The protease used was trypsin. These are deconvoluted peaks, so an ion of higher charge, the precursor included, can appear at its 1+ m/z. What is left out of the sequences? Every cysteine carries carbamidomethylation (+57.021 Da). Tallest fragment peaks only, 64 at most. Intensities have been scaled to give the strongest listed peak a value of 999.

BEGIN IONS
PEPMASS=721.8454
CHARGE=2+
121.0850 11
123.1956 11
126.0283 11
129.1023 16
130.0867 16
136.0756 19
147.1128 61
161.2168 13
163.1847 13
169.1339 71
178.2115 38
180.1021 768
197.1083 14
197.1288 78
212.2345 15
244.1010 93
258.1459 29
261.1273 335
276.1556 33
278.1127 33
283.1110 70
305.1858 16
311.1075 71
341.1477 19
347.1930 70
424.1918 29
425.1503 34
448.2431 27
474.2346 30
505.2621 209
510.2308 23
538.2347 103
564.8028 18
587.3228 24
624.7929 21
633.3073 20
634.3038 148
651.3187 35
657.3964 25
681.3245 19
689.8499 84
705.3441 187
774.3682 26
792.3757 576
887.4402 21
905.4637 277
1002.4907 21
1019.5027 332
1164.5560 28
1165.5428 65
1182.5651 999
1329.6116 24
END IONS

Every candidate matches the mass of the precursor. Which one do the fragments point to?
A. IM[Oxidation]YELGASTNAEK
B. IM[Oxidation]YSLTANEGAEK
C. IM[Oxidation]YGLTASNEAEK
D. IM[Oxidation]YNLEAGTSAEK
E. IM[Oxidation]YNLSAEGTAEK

Answer E: IM[Oxidation]YNLSAEGTAEK. Number of matched b and y ions: 8 for A, 8 for B, 8 for C, 12 for D and 16 for E.

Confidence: very high
Peak annotations:
- 147.1128: y1
- 276.1556: y2
- 347.1930: y3
- 448.2431: y4
- 505.2621: y5
- 634.3038: y6
- 705.3441: y7
- 792.3757: y8
- 905.4637: y9
- 1019.5027: y10
- 1182.5651: y11
- 1329.6116: y12
- 261.1273: b2
- 424.1918: b3
- 538.2347: b4
- 651.3187: b5
- 129.1023: y1-H2O
- 130.0867: y1-NH3
- 258.1459: y2-H2O
- 774.3682: y8-H2O
- 887.4402: y9-H2O
- 1164.5560: y11-H2O
- 1165.5428: y11-NH3
- 197.1288: b2-CH4SO
- 474.2346: b4-CH4SO
- 587.3228: b5-CH4SO
- 633.3073: b5-H2O
- 689.8499: precursor-CH4SO^2+
- 278.1127: int. YN
- 283.1110: int. M[Oxidation]Y-CO
- 311.1075: int. M[Oxidation]Y
- 425.1503: int. M[Oxidation]YN
- 136.0756: immonium Y